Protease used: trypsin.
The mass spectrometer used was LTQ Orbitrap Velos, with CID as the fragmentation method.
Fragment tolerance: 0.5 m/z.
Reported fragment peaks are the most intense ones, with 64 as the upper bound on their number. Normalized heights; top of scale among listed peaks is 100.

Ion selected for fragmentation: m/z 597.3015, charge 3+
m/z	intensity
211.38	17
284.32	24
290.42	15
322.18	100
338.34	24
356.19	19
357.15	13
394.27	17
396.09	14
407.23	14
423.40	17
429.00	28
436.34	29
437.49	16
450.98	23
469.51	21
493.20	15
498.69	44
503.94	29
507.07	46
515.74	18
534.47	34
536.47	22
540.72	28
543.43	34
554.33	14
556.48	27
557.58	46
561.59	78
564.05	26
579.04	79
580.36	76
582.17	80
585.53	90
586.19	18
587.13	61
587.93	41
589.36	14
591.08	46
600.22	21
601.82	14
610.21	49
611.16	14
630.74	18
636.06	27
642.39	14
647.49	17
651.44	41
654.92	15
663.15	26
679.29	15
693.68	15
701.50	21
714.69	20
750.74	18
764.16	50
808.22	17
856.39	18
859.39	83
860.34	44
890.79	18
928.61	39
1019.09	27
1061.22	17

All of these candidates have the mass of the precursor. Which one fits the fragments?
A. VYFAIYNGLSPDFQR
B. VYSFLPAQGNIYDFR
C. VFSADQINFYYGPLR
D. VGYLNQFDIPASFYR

B = VYSFLPAQGNIYDFR.

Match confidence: 99%
Ion assignments:
- y2 +FR, 322.18
- y4 +YD, 600.22
- y8++, 507.07
- y10++ +PA, 591.08
- y11++ +L, 647.49
- y13++ +SF, 764.16
- b5, 610.21
- b5 13C, 611.16